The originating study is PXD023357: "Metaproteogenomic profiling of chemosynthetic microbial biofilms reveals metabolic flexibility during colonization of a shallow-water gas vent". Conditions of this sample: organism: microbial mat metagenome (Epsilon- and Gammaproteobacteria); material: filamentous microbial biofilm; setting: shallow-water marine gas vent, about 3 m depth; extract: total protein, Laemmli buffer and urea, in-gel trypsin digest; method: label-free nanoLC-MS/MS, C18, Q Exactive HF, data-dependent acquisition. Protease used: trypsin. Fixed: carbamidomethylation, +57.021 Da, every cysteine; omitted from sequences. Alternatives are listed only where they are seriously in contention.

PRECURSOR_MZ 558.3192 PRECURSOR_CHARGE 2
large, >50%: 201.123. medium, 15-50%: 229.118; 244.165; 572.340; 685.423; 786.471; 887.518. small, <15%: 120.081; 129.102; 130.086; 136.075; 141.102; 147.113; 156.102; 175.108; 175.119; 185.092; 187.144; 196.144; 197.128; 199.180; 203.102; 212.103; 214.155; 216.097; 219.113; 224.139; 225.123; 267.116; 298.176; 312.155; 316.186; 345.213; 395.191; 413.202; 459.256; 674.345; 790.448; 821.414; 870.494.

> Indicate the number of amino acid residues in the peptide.
The peptide has 10 residues.

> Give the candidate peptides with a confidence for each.
DITTILNTPK
Probability correct: 99%

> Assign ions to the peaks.
201.123 is a2; 887.518 is y8; 572.340 is y5; 229.118 is b2; 244.165 is y2; 685.423 is y6; 786.471 is y7; 185.092 is internal TT-H2O; 459.256 is y4; 345.213 is y3; 129.102 is y1-H2O; 175.108 is internal TT-CO; 413.202 is b4-H2O; 870.494 is y8-NH3; 298.176 is internal ITT-H2O; 203.102 is internal TT; 312.155 is b3-H2O; 130.086 is y1-NH3; 147.113 is y1; 216.097 is internal NT; 316.186 is internal ITT

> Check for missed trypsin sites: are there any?
No missed cleavages.